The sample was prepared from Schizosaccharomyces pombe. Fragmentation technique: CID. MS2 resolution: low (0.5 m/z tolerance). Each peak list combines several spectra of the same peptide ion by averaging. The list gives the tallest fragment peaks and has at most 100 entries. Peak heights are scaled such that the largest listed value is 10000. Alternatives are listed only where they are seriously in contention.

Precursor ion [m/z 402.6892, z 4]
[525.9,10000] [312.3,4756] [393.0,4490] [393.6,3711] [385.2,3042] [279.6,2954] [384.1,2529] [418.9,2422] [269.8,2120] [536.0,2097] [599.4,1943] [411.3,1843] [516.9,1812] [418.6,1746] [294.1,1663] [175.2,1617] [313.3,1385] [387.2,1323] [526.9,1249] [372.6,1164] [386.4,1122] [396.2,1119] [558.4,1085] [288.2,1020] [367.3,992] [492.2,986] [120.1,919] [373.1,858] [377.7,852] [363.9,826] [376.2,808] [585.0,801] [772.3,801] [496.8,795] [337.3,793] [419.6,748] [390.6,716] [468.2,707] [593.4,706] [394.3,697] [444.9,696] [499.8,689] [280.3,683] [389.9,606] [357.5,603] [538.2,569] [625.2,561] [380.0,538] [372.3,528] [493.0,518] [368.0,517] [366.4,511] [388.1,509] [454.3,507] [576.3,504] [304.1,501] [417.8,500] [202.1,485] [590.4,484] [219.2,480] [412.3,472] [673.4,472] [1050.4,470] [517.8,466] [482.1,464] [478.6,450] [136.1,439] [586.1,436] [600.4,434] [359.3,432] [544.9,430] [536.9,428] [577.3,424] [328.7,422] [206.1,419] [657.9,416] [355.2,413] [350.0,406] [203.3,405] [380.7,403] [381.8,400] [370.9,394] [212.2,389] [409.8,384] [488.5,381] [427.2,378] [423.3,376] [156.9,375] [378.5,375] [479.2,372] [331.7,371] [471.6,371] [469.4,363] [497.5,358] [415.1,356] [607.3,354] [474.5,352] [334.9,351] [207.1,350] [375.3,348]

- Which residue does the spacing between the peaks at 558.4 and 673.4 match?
  The spacing comes out at 115.0. That corresponds to aspartate (D), residue mass 115.0.

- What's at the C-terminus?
  R (arginine).

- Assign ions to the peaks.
  imm. F	120.1
imm. Y	136.1
y1	175.2
b4 2+	269.8
y6 3+ or y4 2+	279.6
b2 or y2-H2O	294.1
y2	312.3
b6-H2O 2+	377.7
y9 3+	396.2
y3	411.3
y3 13C	412.3
y6 2+	418.9
b3	423.3
y7 2+	492.2
b8-H2O 2+	516.9
b8 2+	525.9
y8 2+	536.0
y4	558.4
y9 2+	593.4
b9 2+	599.4
b5-H2O	607.3
y10 2+	657.9
y5	673.4
b6	772.3
b8	1050.4

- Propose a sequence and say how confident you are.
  {"RHEDSFYDFVHR": 0.99}

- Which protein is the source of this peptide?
  PX domain-containing protein C1450.12 (SPCC1450.12, Q9Y7N9), residues 625 to 636.

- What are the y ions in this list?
  y1, y2, y3, y4, y5, y6, y7, y8, y9 and y10.

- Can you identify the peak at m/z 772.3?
  The annotation at m/z 772.3 is b6, which stands for the first 6 residues (RHEDSF), charge 1+.